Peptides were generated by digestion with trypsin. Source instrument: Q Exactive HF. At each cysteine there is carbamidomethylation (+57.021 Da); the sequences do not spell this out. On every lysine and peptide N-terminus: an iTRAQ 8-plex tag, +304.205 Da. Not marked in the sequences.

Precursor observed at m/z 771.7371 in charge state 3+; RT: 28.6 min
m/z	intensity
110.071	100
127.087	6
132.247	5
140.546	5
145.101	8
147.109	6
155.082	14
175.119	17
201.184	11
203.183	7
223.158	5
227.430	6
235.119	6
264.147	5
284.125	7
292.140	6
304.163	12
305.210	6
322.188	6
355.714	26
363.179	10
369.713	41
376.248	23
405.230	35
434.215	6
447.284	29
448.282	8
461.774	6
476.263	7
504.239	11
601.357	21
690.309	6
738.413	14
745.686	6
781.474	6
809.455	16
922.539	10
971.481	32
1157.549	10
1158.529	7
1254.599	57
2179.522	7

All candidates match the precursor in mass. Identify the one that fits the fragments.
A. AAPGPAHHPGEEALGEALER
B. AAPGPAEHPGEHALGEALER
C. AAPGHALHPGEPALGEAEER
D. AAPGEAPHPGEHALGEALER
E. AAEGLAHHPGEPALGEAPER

Result: C, AAPGHALHPGEPALGEAEER.

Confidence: 99%
Peak assignments: 110.071 is H immonium, 1254.599 is y12, 369.713 is b5(2+), 405.230 is b6(2+), 971.481 is y9, 447.284 is b2, 376.248 is b1, 601.357 is b4, 175.119 is y1, 809.455 is b6, 738.413 is b5, 155.082 is int PG, 304.163 is y2, 504.239 is y4, 1157.549 is y11, 922.539 is b7, 363.179 is int APGH, 284.125 is int PGE, 476.263 is int PGHAL, 690.309 is y6, 305.210 is intact tag, 292.140 is int PGH, 127.087 is int PG-CO, 461.774 is b7(2+), 235.119 is int HP, 322.188 is int HAL